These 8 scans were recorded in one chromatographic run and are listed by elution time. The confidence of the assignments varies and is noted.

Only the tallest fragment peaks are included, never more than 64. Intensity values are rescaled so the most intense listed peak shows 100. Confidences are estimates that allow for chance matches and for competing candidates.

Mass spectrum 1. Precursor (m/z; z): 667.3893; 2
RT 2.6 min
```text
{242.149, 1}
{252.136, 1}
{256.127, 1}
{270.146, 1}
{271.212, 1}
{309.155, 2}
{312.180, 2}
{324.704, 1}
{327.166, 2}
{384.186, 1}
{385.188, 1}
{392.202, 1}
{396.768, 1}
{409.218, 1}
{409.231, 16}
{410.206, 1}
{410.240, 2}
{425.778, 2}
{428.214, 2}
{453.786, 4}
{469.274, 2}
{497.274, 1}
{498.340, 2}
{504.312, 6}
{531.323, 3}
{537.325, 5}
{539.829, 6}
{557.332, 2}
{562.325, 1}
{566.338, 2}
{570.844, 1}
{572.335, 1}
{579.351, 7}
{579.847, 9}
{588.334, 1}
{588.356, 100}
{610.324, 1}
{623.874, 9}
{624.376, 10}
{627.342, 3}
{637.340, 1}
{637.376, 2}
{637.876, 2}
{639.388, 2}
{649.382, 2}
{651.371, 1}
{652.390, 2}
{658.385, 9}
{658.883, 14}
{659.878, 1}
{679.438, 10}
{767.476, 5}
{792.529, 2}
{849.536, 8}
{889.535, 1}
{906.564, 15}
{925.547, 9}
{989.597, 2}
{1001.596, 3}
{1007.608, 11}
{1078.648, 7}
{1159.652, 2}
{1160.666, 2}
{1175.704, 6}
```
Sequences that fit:
#1 SAPATGGIK[Methyl]KPHR, probability 0.85
Molecular formula: C58H100N20O16
Order not shown by the fragments: none
Fragment annotation:
```text
{242.149, 1} ?
{252.136, 1} internal-PAT-18
{256.127, 1} b3
{270.146, 1} internal-PAT
{271.212, 1} internal-K[Methyl]K
{309.155, 2} b4-18
{312.180, 2} y2
{324.704, 1} ?
{327.166, 2} b4
{384.186, 1} internal-PATGG
{385.188, 1} ?
{392.202, 1} y3-17
{396.768, 1} y6(2+)
{409.218, 1} ?
{409.231, 16} y3
{410.206, 1} b5-18
{410.240, 2} ?
{425.778, 2} ?
{428.214, 2} b5
{453.786, 4} y8(2+)
{469.274, 2} ?
{497.274, 1} internal-PATGGI
{498.340, 2} ?
{504.312, 6} y9(2+)
{531.323, 3} ?
{537.325, 5} y4
{539.829, 6} y10(2+)
{557.332, 2} ?
{562.325, 1} ?
{566.338, 2} ?
{570.844, 1} ?
{572.335, 1} ?
{579.351, 7} y11-18(2+)
{579.847, 9} y11-17(2+)
{588.334, 1} ?
{588.356, 100} y11(2+)
{610.324, 1} ?
{623.874, 9} y12(2+)
{624.376, 10} y12(2+) iso1
{627.342, 3} ?
{637.340, 1} ?
{637.376, 2} ?
{637.876, 2} ?
{639.388, 2} ?
{649.382, 2} ?
{651.371, 1} ?
{652.390, 2} ?
{658.385, 9} p-18(2+)
{658.883, 14} p-17(2+)
{659.878, 1} ?
{679.438, 10} y5
{767.476, 5} ?
{792.529, 2} y6
{849.536, 8} y7
{889.535, 1} y8-17
{906.564, 15} y8
{925.547, 9} b10
{989.597, 2} y9-18
{1001.596, 3} ?
{1007.608, 11} y9
{1078.648, 7} y10
{1159.652, 2} b12
{1160.666, 2} ?
{1175.704, 6} y11
```

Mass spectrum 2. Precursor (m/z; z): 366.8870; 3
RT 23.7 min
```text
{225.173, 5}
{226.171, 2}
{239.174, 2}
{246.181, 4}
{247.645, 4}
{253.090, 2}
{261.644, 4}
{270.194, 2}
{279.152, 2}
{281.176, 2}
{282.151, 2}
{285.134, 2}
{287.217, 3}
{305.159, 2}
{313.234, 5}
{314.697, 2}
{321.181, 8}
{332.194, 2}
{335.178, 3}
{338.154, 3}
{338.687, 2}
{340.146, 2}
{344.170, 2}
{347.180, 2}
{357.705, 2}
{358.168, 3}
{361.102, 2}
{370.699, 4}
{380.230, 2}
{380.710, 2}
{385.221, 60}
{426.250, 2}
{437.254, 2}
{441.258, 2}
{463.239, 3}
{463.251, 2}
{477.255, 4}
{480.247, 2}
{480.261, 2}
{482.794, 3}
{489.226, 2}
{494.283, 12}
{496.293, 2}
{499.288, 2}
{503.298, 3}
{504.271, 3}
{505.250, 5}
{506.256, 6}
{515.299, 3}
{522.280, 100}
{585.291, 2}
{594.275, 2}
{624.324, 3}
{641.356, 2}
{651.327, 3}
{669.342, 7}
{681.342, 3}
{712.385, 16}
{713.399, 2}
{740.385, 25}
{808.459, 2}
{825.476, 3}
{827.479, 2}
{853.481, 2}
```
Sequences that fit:
#1 RLDHFAIVK, probability 0.95
Molecular formula: C51H83N15O12
Order not shown by the fragments: R1-L2, V8-K9
Fragment annotation:
```text
{225.173, 5} ?
{226.171, 2} ?
{239.174, 2} ?
{246.181, 4} y2
{247.645, 4} ?
{253.090, 2} ?
{261.644, 4} b4(2+)
{270.194, 2} b2
{279.152, 2} ?
{281.176, 2} ?
{282.151, 2} ?
{285.134, 2} internal-HF
{287.217, 3} ?
{305.159, 2} ?
{313.234, 5} ?
{314.697, 2} ?
{321.181, 8} ?
{332.194, 2} ?
{335.178, 3} b5(2+)
{338.154, 3} ?
{338.687, 2} ?
{340.146, 2} ?
{344.170, 2} ?
{347.180, 2} ?
{357.705, 2} ?
{358.168, 3} ?
{361.102, 2} ?
{370.699, 4} b6(2+)
{380.230, 2} ?
{380.710, 2} ?
{385.221, 60} b3
{426.250, 2} ?
{437.254, 2} ?
{441.258, 2} ?
{463.239, 3} ?
{463.251, 2} ?
{477.255, 4} ?
{480.247, 2} ?
{480.261, 2} ?
{482.794, 3} ?
{489.226, 2} ?
{494.283, 12} a4
{496.293, 2} ?
{499.288, 2} ?
{503.298, 3} ?
{504.271, 3} b4-18
{505.250, 5} b4-17
{506.256, 6} ?
{515.299, 3} ?
{522.280, 100} b4
{585.291, 2} ?
{594.275, 2} ?
{624.324, 3} ?
{641.356, 2} a5
{651.327, 3} ?
{669.342, 7} b5
{681.342, 3} ?
{712.385, 16} ?
{713.399, 2} ?
{740.385, 25} b6
{808.459, 2} ?
{825.476, 3} a7
{827.479, 2} ?
{853.481, 2} b7
```

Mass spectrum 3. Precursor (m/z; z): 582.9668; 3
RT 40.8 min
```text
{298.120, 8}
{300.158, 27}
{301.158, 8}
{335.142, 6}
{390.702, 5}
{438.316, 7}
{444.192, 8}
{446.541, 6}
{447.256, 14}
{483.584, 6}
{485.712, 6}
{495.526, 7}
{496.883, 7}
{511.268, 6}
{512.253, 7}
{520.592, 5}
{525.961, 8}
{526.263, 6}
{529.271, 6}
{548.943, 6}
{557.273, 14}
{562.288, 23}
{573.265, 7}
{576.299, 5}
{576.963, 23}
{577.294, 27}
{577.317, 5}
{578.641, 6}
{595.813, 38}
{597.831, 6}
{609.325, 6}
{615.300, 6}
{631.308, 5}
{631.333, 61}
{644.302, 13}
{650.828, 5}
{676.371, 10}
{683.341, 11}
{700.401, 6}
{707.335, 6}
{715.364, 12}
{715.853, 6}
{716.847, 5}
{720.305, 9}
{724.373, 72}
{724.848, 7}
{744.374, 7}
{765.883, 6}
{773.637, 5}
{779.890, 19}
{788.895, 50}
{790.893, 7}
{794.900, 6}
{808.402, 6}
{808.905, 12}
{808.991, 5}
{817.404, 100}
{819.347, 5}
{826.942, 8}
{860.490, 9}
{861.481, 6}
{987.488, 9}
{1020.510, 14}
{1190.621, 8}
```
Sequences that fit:
#1 LGEWAGLC[Carbamidomethyl]K[Carbamidomethyl]LDKDGK, probability 0.70
Fragment annotation:
```text
{298.120, 8} ?
{300.158, 27} b3
{301.158, 8} ?
{335.142, 6} ?
{390.702, 5} ?
{438.316, 7} ?
{444.192, 8} ?
{446.541, 6} ?
{447.256, 14} y4
{483.584, 6} ?
{485.712, 6} ?
{495.526, 7} ?
{496.883, 7} ?
{511.268, 6} ?
{512.253, 7} ?
{520.592, 5} ?
{525.961, 8} ?
{526.263, 6} y13(3+)
{529.271, 6} ?
{548.943, 6} ?
{557.273, 14} b5
{562.288, 23} y5
{573.265, 7} ?
{576.299, 5} ?
{576.963, 23} p-18(3+)
{577.294, 27} p-17(3+)
{577.317, 5} ?
{578.641, 6} ?
{595.813, 38} y10(2+)
{597.831, 6} ?
{609.325, 6} ?
{615.300, 6} ?
{631.308, 5} ?
{631.333, 61} y11(2+)
{644.302, 13} ?
{650.828, 5} b11(2+)
{676.371, 10} ?
{683.341, 11} ?
{700.401, 6} ?
{707.335, 6} ?
{715.364, 12} y12-18(2+)
{715.853, 6} y12-17(2+)
{716.847, 5} ?
{720.305, 9} ?
{724.373, 72} y12(2+)
{724.848, 7} ?
{744.374, 7} ?
{765.883, 6} ?
{773.637, 5} ?
{779.890, 19} y13-18(2+)
{788.895, 50} y13(2+)
{790.893, 7} ?
{794.900, 6} ?
{808.402, 6} y14-18(2+)
{808.905, 12} ?
{808.991, 5} ?
{817.404, 100} y14(2+)
{819.347, 5} ?
{826.942, 8} ?
{860.490, 9} y7
{861.481, 6} ?
{987.488, 9} ?
{1020.510, 14} y8
{1190.621, 8} y10
```

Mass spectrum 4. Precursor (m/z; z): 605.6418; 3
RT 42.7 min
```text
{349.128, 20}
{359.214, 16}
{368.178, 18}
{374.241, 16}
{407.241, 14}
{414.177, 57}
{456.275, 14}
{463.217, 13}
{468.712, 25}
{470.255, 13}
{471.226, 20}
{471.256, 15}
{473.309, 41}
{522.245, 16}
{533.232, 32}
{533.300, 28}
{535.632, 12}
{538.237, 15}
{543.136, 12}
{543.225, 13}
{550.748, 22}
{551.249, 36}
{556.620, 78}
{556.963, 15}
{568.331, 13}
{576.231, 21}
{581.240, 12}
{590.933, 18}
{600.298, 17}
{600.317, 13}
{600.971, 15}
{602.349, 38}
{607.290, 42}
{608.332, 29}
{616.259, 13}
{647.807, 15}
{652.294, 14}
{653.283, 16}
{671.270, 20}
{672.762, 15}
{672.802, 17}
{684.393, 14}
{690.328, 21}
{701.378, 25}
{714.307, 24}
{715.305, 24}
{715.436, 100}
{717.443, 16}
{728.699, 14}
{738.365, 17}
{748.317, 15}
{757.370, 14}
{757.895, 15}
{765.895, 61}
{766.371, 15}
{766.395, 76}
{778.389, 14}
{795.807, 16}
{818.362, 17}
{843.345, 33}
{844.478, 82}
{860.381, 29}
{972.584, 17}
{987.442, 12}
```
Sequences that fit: unassigned

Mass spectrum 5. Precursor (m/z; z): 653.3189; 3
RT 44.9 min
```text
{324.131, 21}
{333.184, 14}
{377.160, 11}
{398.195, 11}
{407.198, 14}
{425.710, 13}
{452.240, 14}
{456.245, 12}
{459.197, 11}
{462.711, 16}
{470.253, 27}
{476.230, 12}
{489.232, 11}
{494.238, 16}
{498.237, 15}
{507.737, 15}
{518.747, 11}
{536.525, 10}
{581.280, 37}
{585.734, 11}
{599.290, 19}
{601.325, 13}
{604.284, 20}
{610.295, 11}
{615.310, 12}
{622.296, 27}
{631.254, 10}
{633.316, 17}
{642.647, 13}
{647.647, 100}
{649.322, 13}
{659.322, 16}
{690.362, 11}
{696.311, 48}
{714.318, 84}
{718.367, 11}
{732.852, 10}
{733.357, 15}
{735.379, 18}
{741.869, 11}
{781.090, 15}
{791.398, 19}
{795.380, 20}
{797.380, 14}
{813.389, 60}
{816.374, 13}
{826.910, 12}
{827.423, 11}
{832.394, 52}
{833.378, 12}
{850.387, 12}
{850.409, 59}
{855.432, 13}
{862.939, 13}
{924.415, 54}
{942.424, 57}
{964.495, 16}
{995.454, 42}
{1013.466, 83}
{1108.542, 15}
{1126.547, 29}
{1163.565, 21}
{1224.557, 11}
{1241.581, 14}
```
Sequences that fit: none found

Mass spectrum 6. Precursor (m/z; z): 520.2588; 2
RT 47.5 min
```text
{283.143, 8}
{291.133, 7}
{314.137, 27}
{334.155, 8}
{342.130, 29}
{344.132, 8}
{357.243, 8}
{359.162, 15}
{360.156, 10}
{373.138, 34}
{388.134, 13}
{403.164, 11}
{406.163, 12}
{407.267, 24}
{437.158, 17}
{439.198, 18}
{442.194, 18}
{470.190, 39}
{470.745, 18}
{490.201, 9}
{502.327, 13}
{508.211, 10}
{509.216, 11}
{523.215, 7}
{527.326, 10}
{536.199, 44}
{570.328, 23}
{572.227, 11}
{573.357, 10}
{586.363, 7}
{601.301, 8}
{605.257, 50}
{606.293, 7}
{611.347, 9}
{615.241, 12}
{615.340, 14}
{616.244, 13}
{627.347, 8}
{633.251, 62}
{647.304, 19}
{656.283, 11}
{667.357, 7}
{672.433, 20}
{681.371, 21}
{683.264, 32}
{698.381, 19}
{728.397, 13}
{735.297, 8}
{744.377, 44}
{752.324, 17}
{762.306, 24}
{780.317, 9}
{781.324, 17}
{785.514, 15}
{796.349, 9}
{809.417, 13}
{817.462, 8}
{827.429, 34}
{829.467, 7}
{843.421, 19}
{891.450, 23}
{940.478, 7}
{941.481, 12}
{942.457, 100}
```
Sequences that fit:
#1 PDEQYFIK, probability 0.99
Molecular formula: C49H70N10O15
Order not shown by the fragments: I7-K8
Fragment annotation:
```text
{283.143, 8} ?
{291.133, 7} ?
{314.137, 27} a3
{334.155, 8} ?
{342.130, 29} b3
{344.132, 8} ?
{357.243, 8} ?
{359.162, 15} ?
{360.156, 10} ?
{373.138, 34} internal-DEQ
{388.134, 13} ?
{403.164, 11} ?
{406.163, 12} ?
{407.267, 24} y3
{437.158, 17} ?
{439.198, 18} internal-QYF
{442.194, 18} a4
{470.190, 39} b4
{470.745, 18} ?
{490.201, 9} ?
{502.327, 13} ?
{508.211, 10} ?
{509.216, 11} ?
{523.215, 7} ?
{527.326, 10} ?
{536.199, 44} internal-DEQY
{570.328, 23} y4
{572.227, 11} ?
{573.357, 10} ?
{586.363, 7} ?
{601.301, 8} ?
{605.257, 50} a5
{606.293, 7} ?
{611.347, 9} ?
{615.241, 12} b5-18
{615.340, 14} ?
{616.244, 13} ?
{627.347, 8} ?
{633.251, 62} b5
{647.304, 19} ?
{656.283, 11} ?
{667.357, 7} ?
{672.433, 20} ?
{681.371, 21} ?
{683.264, 32} ?
{698.381, 19} y5
{728.397, 13} ?
{735.297, 8} ?
{744.377, 44} ?
{752.324, 17} a6
{762.306, 24} b6-18
{780.317, 9} b6
{781.324, 17} ?
{785.514, 15} ?
{796.349, 9} ?
{809.417, 13} y6-18
{817.462, 8} ?
{827.429, 34} y6
{829.467, 7} ?
{843.421, 19} ?
{891.450, 23} ?
{940.478, 7} ?
{941.481, 12} ?
{942.457, 100} y7
```

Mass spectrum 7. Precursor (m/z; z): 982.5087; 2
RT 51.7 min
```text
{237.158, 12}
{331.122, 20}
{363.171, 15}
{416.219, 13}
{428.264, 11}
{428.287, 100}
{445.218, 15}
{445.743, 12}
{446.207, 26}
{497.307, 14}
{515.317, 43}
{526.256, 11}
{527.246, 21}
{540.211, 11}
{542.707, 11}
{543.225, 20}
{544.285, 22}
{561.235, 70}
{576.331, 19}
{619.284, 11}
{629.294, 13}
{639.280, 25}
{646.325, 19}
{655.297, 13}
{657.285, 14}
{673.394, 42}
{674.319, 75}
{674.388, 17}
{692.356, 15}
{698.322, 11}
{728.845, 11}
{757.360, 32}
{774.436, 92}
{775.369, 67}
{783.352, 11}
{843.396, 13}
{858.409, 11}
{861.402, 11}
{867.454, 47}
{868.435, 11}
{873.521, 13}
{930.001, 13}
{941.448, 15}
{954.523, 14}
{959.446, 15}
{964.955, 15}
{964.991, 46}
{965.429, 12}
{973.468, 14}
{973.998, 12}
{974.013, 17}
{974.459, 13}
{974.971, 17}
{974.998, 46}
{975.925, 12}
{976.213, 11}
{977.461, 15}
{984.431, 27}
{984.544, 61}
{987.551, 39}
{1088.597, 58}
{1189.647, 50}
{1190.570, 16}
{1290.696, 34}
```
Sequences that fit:
#1 MVNNELATTNVTSASPALK isolated at M+3, probability 0.75
#2 MVNN[Deamidated]ELATTNVTSASPALK isolated at M+2, probability 0.10
A deamidated peptide is hard to tell from a heavier isotope of the unmodified one.
Fragment annotation, assuming the first:
```text
{237.158, 12} ?
{331.122, 20} ?
{363.171, 15} ?
{416.219, 13} ?
{428.264, 11} ?
{428.287, 100} y4
{445.218, 15} ?
{445.743, 12} ?
{446.207, 26} ?
{497.307, 14} y5-18
{515.317, 43} y5
{526.256, 11} ?
{527.246, 21} ?
{540.211, 11} ?
{542.707, 11} ?
{543.225, 20} ?
{544.285, 22} ?
{561.235, 70} ?
{576.331, 19} ?
{619.284, 11} ?
{629.294, 13} ?
{639.280, 25} ?
{646.325, 19} ?
{655.297, 13} ?
{657.285, 14} ?
{673.394, 42} y7
{674.319, 75} ?
{674.388, 17} ?
{692.356, 15} ?
{698.322, 11} ?
{728.845, 11} ?
{757.360, 32} ?
{774.436, 92} y8
{775.369, 67} ?
{783.352, 11} ?
{843.396, 13} ?
{858.409, 11} ?
{861.402, 11} ?
{867.454, 47} ?
{868.435, 11} ?
{873.521, 13} ?
{930.001, 13} ?
{941.448, 15} ?
{954.523, 14} ?
{959.446, 15} ?
{964.955, 15} ?
{964.991, 46} ?
{965.429, 12} ?
{973.468, 14} ?
{973.998, 12} ?
{974.013, 17} ?
{974.459, 13} b9
{974.971, 17} ?
{974.998, 46} ?
{975.925, 12} ?
{976.213, 11} ?
{977.461, 15} ?
{984.431, 27} ?
{984.544, 61} ?
{987.551, 39} y10
{1088.597, 58} y11
{1189.647, 50} y12
{1190.570, 16} ?
{1290.696, 34} ?
```

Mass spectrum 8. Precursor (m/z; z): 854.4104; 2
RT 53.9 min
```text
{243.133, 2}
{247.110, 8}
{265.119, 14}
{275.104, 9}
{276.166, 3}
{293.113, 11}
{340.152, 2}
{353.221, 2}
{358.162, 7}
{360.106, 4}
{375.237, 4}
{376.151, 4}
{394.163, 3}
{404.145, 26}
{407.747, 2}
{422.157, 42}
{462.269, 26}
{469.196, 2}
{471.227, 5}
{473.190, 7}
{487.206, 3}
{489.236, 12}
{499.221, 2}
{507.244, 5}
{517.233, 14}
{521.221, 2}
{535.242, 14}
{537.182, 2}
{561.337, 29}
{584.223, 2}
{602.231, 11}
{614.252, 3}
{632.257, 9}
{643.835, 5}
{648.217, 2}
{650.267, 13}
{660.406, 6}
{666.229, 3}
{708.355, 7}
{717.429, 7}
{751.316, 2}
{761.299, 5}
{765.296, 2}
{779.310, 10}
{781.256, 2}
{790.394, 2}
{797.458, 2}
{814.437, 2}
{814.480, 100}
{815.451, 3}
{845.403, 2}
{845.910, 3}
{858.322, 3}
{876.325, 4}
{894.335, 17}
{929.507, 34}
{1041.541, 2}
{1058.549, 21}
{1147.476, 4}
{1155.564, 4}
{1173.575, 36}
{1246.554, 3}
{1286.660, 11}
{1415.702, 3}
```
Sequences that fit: no peptide assigned

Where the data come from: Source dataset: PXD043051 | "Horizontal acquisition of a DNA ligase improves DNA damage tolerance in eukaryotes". The sample was prepared from Adineta vaga. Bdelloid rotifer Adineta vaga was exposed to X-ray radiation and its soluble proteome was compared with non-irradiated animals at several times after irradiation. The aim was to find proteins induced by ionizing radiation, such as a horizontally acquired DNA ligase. Experimental condition: material: whole animal soluble protein extract. Proteins were proteolysed with trypsin. MS/MS acquired on timsTOF Pro.